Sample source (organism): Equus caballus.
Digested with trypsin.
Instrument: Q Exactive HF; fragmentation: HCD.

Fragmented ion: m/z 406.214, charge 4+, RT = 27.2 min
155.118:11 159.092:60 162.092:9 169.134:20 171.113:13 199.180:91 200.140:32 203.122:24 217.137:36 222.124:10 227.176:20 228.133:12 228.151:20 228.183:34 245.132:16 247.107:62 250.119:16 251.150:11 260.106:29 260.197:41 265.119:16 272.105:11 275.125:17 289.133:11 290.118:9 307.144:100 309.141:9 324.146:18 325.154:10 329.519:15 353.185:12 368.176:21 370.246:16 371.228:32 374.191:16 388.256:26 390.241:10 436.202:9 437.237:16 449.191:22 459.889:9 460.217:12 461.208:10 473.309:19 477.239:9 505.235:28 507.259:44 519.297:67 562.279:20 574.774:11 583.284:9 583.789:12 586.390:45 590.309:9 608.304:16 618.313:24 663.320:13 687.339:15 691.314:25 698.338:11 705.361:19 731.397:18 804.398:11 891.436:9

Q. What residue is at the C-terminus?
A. Lysine [K].

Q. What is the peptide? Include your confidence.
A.
1) LIMVHHWPTTVC[+57.0215]K | firm, 99%

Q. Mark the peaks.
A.
y2 307.144
y4 507.259
y5 608.304
y6 705.361
y6++ 353.185
y7 891.436
y9++ 583.284
y11++ 698.338
b2 227.176
b6 731.397
y2-H2O 289.133
y2-NH3 290.118
y4-H2O++ 245.132
y9-NH3++ 574.774
a2 199.180
internal-MVH 368.176
internal-VHH 374.191
internal-HHW 461.208
internal-MVHH 505.235
imm W 159.092
y9++ iso1 583.789

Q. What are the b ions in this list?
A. b2 and b6.

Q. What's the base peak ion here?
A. m/z 307.144 = y2; the last 2 residues (CK), charge 1+.

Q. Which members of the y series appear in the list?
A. y2, y4, y5, y6, y7, y9 and y11.